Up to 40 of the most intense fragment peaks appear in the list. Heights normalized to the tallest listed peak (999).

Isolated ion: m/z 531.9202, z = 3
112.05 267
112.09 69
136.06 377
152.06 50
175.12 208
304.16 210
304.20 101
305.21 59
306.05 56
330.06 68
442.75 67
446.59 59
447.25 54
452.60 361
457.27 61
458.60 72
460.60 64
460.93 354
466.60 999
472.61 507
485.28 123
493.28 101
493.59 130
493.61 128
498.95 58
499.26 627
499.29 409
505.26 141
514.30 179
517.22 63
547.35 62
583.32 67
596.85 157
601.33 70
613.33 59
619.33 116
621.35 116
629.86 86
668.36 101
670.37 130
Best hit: [+304.2071]-ERS[+79.9663]RS[+79.9663]PIER, 0.99
Mods: a TMTpro tag on the N-terminus, phosphorylation on S3 and phosphorylation on S5
Elemental formula: C53[13C]7H107N19[15N]2O25P2
Calculated monoisotopic mass: 1592.7398 Da
Error: -0.6 ppm
Share of listed intensity explained: 20%
Bond coverage: 3 of 8
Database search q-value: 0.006
Protein match: Transcription cofactor vestigial-like protein 4 (Vgll4, Q80V24)
Observed mass: 1592.739 Da
Stretches of unproven order: E1-S5, P6-I7
Peak assignments:
* 175.12 = y1+
* 304.16 = y2+
* 514.30 = y4+
* 583.32 = y5-H3PO4+
* 499.26 = prec-H3PO4+++
* 112.09 = Imm-R-NH3
* 305.21 = cleaved tag

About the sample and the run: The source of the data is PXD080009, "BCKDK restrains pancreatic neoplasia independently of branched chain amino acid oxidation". The sample originates from Mus musculus. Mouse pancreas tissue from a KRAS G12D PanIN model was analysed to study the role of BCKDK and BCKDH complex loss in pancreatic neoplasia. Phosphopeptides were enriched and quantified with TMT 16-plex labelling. Sample details: material: pancreas tissue; extract: phosphopeptide enrichment (Fe-NTA). Protein cleavage by trypsin. Instrument = Orbitrap Fusion Lumos; fragmentation = HCD.